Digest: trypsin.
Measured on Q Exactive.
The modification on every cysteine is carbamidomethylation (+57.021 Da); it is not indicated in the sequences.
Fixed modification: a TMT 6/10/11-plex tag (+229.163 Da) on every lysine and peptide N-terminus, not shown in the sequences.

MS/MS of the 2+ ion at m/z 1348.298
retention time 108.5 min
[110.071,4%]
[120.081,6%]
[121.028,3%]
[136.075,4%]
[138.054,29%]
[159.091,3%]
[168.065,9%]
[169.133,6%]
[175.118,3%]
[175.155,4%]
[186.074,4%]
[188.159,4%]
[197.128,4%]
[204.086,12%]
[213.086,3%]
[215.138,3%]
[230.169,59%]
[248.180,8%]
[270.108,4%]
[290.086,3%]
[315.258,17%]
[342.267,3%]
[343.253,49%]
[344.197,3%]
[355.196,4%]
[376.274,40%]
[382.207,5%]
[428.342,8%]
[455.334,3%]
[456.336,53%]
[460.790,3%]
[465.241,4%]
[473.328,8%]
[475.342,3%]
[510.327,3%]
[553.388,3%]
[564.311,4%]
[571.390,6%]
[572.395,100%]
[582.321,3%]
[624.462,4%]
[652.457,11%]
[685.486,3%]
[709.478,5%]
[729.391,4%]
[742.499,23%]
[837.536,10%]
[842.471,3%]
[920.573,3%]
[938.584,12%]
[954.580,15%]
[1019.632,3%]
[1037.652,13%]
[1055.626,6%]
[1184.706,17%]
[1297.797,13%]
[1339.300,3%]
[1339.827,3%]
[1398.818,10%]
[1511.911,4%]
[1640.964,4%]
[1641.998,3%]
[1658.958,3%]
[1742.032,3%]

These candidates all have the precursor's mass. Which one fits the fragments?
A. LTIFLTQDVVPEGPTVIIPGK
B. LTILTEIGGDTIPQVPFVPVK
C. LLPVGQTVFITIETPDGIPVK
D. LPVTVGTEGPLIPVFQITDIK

C, i.e. LLPVGQTVFITIETPDGIPVK.

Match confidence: 0.90
Peak labels: immonium F (120.081), int. PV-CO (169.133), int. PV (197.128), int. PD (213.086), int. IT (215.138), whole tag (230.169), int. PDG (270.108), a1 (315.258), b1 (343.253), y1 (376.274), int. PVGQ (382.207), a2 (428.342), b2 (456.336), y2 (475.342), b3 (553.388), y3 (572.395), int. PVGQTV (582.321), a4 (624.462), b4 (652.457), b5 (709.478), y5 (742.499), b6 (837.536), b7-H2O (920.573), b7 (938.584), y7 (954.580), b8-H2O (1019.632), b8 (1037.652), y8 (1055.626), b10 (1297.797), p-H2O++ (1339.300), b13 (1640.964), y13 (1658.958), b14 (1742.032)